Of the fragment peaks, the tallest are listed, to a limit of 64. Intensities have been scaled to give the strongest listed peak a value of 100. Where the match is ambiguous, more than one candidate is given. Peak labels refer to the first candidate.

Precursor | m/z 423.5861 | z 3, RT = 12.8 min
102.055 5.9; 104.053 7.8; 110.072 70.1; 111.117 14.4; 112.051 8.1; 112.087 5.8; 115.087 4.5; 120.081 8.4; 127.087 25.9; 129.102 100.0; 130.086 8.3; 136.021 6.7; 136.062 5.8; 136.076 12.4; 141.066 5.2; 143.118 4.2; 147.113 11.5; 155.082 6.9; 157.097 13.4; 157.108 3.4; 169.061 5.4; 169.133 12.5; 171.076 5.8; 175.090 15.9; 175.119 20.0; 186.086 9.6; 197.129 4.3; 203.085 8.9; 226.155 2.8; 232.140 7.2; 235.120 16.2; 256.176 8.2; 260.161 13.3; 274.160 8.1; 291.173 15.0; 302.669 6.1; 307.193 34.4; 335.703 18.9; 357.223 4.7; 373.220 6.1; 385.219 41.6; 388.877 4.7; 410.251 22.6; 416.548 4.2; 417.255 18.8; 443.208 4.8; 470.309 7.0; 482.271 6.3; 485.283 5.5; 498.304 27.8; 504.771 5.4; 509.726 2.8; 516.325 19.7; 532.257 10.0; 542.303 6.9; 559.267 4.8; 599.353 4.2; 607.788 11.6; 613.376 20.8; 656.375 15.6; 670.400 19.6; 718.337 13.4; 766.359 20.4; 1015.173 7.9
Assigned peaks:
129.10: y1-18
385.22: b3
307.19: y5^2
498.30: b4
613.38: y5
516.33: y4
670.40: y6
335.70: y6^2
417.26: y3
656.38: b6
291.17: b5-18^2
147.11: y1
120.08: b2-17^2
130.09: y1-17
256.18: b2
470.31: a4
102.06: imm. E
112.09: imm. R-17
357.22: a3
599.35: b5
Proposed sequence: RVEITGPVNRK
Confidence: confident, 99%
PTMs: none | Calculated mass: 1267.7361 Da | Mass error: +0.3 ppm | Bonds covered: 8 of 10 | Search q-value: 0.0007 | Source protein: Malate synthase (CCNA_01843, A0A0H3C7J5) | Residues: 89-99 | Protein's organism: Caulobacter vibrioides | Residues whose order the peaks leave open: R1-V2, N9-R10

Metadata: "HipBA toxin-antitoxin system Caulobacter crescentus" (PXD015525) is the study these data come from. The sample is from Caulobacter vibrioides NA1000. Recorded for this sample: strain: NA1000; material: cells; genotype: wild type; time: exponential phase; medium: PYE; extract: SCX fraction, IMAC phosphopeptide enrichment. The protein sample was treated with trypsin for digestion. Fragmentation by HCD; spectra measured on Q Exactive.